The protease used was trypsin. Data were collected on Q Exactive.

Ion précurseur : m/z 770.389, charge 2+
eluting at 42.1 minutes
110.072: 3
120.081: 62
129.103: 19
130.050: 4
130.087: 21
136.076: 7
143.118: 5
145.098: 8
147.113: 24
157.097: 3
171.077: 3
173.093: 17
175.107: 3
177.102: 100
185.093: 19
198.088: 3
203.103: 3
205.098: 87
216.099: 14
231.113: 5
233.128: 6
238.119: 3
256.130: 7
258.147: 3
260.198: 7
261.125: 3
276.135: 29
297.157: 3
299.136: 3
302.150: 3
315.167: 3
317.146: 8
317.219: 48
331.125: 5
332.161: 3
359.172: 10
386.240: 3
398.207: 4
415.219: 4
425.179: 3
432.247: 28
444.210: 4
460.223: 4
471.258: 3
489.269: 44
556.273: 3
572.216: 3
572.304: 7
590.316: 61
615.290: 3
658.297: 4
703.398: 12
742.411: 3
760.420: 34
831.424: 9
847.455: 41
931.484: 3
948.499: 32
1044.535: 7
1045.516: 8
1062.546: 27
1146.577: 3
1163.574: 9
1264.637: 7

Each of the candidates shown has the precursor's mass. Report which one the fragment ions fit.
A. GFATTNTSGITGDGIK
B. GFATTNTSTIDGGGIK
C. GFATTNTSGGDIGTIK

Chosen: A (GFATTNTSGITGDGIK). Matching b and y ions: 14 for A, 11 for B and 11 for C.

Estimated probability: 99%
Marked peaks:
ion	m/z
a_2	177.102
b_2	205.098
immonium F	120.081
y_6	590.316
y_3	317.219
y_5	489.269
y_9	847.455
y_8	760.420
y_10	948.499
b_3	276.135
y_4	432.247
y_11	1062.546
y_1	147.113
y_1-17	130.087
int TT-18	185.093
y_1-18	129.103
int AT	173.093
int TN	216.099
y_7	703.398
b_4-18	359.172
y_11-17	1045.516
int AT-28	145.098
int TTN	317.146
y_6-18	572.304
y_11-18	1044.535
y_13	1264.637
y_2	260.198
int TGDG	331.125
y_4-17	415.219
b_5-18	460.223
int TT	203.103
int TTN-18	299.136
int SGI	258.147
y_5-18	471.258
y_10-17	931.484
y_12-17	1146.577
int TN-18	198.088
int TT-28	175.107
y_8-18	742.411